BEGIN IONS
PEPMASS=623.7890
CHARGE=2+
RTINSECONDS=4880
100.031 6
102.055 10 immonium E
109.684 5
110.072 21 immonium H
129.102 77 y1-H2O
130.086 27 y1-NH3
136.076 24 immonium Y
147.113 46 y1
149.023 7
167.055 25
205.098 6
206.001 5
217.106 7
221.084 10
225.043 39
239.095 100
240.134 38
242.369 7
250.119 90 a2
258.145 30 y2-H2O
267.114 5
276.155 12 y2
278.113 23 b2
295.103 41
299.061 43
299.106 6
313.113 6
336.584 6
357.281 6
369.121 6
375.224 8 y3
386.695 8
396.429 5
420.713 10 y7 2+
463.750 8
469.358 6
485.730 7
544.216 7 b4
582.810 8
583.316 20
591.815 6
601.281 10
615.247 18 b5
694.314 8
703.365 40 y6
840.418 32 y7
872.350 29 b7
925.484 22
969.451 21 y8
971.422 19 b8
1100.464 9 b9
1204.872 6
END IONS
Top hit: [Carbamidomethyl]-GYEHAQEVEK, probability 0.55
Measured neutral mass: 1245.563 Da

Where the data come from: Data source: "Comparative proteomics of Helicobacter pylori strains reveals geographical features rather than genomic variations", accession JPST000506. Sample details: organism: Helicobacter pylori. The protease used was trypsin.